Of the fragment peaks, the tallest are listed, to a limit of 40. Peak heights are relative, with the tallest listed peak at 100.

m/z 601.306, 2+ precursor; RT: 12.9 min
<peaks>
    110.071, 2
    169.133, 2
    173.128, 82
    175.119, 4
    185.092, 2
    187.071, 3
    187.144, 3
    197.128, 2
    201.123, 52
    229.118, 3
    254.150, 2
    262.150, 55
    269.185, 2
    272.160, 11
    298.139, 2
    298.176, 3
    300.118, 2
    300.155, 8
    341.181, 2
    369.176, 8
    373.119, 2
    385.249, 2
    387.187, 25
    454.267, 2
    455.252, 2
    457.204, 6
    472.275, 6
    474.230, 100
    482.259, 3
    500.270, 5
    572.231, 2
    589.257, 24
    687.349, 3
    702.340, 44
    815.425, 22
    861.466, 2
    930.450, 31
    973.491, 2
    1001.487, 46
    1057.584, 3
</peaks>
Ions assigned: y4 = 474.230 | a2 = 173.128 | y2 = 262.150 | b2 = 201.123 | y9 = 1001.487 | y6 = 702.340 | y8 = 930.450 | b4 = 387.187 | y5 = 589.257 | y7 = 815.425 | b3 = 272.160 | internal LAD = 300.155 | b4-H2O = 369.176 | y4-NH3 = 457.204 | a5 = 472.275 | b5 = 500.270 | y1 = 175.119 | b5-H2O = 482.259 | internal DI = 229.118 | internal AD = 187.071 | internal PDS = 300.118 | b3-H2O = 254.150 | y5-NH3 = 572.231
Top hit: SLADILDPDSR - confident, 99%
PTMs: none; Observed mass: 1200.597 Da

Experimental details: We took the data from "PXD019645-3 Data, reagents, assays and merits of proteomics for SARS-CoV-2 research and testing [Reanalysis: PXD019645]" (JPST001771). Experimental condition: material: cells. Digested with trypsin. Spectra were acquired on Orbitrap Fusion Lumos.